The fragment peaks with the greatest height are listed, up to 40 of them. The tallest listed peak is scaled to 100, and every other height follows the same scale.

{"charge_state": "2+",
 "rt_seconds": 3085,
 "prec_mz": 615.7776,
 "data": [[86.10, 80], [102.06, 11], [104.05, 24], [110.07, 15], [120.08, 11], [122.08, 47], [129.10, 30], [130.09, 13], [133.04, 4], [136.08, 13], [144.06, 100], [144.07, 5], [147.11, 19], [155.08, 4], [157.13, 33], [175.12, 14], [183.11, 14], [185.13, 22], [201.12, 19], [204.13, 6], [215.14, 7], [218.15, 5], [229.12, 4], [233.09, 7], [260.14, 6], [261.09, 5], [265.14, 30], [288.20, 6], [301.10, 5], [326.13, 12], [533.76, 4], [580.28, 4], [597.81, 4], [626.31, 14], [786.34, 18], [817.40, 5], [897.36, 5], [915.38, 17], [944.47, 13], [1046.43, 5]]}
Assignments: {"86.10": "imm. L/I", "157.13": "a2", "129.10": "y1-H2O", "104.05": "imm. M", "185.13": "b2", "201.12": "y2-NH3", "147.11": "y1", "786.34": "y7", "915.38": "y8", "626.31": "y6", "136.08": "imm. Y", "130.09": "y1-NH3", "102.06": "imm. E", "233.09": "internal ME-CO", "261.09": "internal ME", "218.15": "y2", "1046.43": "y9", "133.04": "imm. C(cam)"}
Likeliest peptide: LAMEC[Carbamidomethyl]GSTYAK [almost certain]
Monoisotopic mass: 1229.5420 Da
Matched intensity: 51%
Measured neutral mass: 1229.541 Da
Order not fixed by the main ion series: L1-A2, G6-Y9

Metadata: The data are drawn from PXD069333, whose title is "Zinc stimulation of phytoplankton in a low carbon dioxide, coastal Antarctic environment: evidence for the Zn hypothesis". Conditions of this sample: organism: marine phytoplankton community (marine metagenome); material: seawater particulate biomass on GFF filter; setting: coastal Antarctic surface ocean, shipboard incubation; treatment: iron + zinc. Enzyme used for proteolysis: trypsin. For these measurements the instrument was Orbitrap Fusion.